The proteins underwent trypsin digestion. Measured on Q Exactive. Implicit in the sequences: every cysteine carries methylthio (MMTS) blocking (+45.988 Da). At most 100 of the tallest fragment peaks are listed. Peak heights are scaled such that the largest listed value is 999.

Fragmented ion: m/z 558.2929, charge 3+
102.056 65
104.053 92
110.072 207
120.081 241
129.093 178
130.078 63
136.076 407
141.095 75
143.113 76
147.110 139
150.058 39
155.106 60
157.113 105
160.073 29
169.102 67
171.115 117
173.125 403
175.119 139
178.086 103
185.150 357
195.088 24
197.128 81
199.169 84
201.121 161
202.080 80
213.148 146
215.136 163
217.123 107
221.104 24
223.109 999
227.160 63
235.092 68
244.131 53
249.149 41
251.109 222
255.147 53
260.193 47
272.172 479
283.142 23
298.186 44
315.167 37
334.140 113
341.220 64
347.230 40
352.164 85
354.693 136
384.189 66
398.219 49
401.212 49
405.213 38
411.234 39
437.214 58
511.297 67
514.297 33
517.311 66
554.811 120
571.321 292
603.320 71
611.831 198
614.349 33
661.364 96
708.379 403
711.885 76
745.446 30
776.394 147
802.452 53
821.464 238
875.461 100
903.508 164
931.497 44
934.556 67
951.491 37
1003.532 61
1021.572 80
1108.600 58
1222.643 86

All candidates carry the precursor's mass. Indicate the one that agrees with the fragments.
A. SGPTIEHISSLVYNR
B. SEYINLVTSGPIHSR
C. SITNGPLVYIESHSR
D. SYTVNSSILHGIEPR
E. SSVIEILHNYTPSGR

SYTVNSSILHGIEPR, option D. Count of matched b and y ions: 1 for A, 1 for B, 2 for C, 18 for D and 1 for E.

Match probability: 99%
Explained peaks:
ion	m/z
y1 +R	175.12
y2 +P	272.17
y3 +E	401.21
y4 +I	514.30
y5 +G	571.32
y6 +H	708.38
y6++	354.69
y7 +L	821.46
y7++	411.23
y8 +I	934.56
y9 +S	1021.57
y9++	511.30
y10 +S	1108.60
y10++	554.81
y11 +N	1222.64
y11++	611.83
y12++ +V	661.36
y13++ +T	711.89
y2-NH3	255.15
y3-NH3	384.19
y11-NH3++	603.32
b3-H2O	334.14
a2	223.11
int HG	195.09
int TVN	315.17
int HGIE	437.21
immonium E	102.06
immonium H	110.07
immonium Y	136.08